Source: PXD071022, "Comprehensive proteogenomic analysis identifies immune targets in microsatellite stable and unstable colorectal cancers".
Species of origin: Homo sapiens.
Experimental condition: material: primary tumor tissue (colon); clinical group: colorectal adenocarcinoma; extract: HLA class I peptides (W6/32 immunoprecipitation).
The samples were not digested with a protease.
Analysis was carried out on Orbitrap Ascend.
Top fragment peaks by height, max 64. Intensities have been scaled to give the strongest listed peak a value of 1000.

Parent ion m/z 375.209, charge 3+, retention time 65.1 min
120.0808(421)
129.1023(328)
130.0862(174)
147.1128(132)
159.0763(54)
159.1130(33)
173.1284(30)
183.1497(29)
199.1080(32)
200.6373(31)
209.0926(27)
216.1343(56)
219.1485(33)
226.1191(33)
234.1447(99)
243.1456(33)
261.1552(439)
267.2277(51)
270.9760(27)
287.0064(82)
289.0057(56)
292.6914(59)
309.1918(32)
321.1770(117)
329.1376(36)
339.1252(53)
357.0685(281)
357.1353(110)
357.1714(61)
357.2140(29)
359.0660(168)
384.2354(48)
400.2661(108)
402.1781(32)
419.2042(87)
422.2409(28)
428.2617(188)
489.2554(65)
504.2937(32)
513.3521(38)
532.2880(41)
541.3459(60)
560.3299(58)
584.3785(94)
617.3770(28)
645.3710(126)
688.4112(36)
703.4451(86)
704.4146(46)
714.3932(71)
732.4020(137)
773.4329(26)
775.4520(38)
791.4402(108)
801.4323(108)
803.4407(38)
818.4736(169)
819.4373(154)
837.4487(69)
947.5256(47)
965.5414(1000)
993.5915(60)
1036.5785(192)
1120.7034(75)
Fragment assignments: 147.11: y1, 234.14: y2, 321.18: y3, 703.45: y6, 818.47: y7, 965.54: y8, 1036.58: y9, 159.08: b2, 803.44: b7, 489.26: b9^2, 129.10: y1-H2O, 130.09: y1-NH3, 216.13: y2-H2O, 947.53: y8-H2O, 419.20: internal-FDR, 532.29: internal-FDRI, 120.08: imm F
Sequences that fit:
- SAFDRILSSK [99%]
Modified residues: none
Molecular formula: C49H82N14O16
Monoisotopic mass: 1122.6033 Da
Bond coverage: 7 of 9
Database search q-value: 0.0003
Species: Homo sapiens
Precursor neutral mass: 1122.605 Da
Residues whose order the peaks leave open: R5-L7